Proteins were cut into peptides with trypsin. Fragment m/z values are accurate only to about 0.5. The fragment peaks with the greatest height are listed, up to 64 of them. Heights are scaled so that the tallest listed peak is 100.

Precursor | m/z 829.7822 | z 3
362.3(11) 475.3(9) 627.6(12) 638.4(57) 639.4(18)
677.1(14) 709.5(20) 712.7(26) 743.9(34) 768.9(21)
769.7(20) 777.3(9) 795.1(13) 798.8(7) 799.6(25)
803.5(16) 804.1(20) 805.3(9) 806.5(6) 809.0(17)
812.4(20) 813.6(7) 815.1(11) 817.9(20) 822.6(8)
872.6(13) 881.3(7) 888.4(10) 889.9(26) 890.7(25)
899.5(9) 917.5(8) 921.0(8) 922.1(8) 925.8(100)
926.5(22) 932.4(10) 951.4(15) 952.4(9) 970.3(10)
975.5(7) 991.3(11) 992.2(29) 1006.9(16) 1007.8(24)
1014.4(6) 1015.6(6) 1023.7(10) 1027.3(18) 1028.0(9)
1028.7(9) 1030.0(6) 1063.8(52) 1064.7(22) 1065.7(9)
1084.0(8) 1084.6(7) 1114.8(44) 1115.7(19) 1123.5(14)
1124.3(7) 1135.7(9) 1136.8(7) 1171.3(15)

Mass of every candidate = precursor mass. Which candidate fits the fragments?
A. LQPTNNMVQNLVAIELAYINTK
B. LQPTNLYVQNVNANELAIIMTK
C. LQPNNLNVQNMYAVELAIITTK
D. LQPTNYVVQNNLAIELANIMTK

A fits best. b and y ions matched to peaks: 11 for A, 2 for B, 4 for C and 2 for D.

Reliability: very strong, 99%
Assigned peaks: {"y3": 362.3, "y4": 475.3, "b11^2": 627.6, "y5": 638.4, "y5+i": 639.4, "b12^2": 677.1, "y6": 709.5, "b13^2": 712.7, "b14^2": 768.9, "b7": 799.6, "y7": 822.6, "b17^2": 925.8, "y8": 951.4, "y8+i": 952.4, "y18-H2O^2": 1015.6, "b19^2": 1063.8, "y20-H2O^2": 1114.8, "y10": 1135.7, "y10+i": 1136.8, "b21^2": 1171.3}